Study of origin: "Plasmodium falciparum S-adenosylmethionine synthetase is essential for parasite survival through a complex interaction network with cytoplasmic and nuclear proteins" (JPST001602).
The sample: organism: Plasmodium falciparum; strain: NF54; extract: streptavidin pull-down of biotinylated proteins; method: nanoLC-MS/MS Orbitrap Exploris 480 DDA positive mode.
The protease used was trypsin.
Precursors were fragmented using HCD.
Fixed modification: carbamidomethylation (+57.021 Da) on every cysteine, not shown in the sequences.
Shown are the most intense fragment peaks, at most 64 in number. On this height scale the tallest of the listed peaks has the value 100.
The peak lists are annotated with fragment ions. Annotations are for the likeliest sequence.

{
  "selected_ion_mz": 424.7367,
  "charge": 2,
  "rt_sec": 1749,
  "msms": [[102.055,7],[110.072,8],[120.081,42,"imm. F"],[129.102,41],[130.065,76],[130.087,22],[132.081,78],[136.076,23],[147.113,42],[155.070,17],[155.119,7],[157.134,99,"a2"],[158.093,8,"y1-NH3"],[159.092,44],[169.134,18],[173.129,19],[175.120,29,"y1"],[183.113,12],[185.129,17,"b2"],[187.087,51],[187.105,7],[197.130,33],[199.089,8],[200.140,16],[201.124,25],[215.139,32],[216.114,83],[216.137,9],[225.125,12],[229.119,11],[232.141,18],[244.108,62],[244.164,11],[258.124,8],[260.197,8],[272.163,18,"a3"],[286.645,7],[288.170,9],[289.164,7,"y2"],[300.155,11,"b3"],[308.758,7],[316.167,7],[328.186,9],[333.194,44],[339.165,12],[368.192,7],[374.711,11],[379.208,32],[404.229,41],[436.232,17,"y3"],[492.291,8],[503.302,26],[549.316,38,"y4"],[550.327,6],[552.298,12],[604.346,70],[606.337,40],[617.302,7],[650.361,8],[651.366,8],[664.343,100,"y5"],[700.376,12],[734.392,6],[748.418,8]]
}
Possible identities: {"ALDLFNR": "95%"}
PTMs: none
Calculated monoisotopic mass: 847.4552 Da
Precursor mass error: +4.3 ppm
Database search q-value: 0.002
Order taken from the database: A1-L2